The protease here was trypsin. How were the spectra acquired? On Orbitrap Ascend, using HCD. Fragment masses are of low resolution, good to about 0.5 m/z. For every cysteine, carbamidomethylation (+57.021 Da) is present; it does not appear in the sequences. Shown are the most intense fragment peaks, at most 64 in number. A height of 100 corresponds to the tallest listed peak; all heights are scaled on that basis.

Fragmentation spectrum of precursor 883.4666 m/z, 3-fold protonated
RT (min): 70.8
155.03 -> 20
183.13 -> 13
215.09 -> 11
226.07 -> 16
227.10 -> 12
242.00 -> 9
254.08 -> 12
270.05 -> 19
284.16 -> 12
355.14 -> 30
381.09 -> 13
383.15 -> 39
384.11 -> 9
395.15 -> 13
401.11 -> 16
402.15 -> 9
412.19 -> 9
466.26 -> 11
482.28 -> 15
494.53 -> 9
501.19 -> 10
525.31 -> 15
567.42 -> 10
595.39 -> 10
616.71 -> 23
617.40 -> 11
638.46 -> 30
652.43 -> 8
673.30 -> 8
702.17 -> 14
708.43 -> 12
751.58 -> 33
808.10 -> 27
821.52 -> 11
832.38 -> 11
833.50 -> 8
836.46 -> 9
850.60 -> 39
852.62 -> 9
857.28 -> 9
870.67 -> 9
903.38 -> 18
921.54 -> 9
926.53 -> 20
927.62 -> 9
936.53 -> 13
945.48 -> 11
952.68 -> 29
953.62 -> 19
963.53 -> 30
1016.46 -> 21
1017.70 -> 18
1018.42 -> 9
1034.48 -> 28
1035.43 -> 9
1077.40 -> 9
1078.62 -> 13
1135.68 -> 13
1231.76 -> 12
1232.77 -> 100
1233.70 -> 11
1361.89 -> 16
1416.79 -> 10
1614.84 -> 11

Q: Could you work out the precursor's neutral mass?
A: Multiplying (m/z − 1.00728) by 3 gives a neutral mass of 2647.378 Da.

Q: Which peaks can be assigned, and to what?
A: y1 at 155.03, b2 at 215.09, y2 at 284.16, y3 at 412.19, b9++ or y8++ at 482.28, y4 at 525.31, y5 at 638.46, y6 at 751.58, y15++ at 808.10, y7 at 850.60, b9-H2O at 945.48, b9 at 963.53, b10-H2O at 1016.46, b10 at 1034.48, b10 13C at 1035.43, y9 at 1078.62, y10 at 1135.68, y11 at 1232.77, y11 13C at 1233.70, y12 at 1361.89, b14 at 1416.79, y15 at 1614.84

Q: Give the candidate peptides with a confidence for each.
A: ITFTGEADQAPGVEPGDIVLLLQEK[+8.0142]
Reliability: confident
Competing matches: none

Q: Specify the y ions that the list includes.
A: y1, y2, y3, y4, y5, y6, y7, y9, y10, y11, y12 and y15.

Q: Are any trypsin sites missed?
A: None were missed.

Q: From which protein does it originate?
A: DnaJ homolog subfamily A member 2 (DNAJA2, O60884), residues 231 to 255.

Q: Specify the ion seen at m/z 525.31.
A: The peak at m/z 525.31 belongs to y4, i.e. the last 4 residues (LQEK), charge 1+.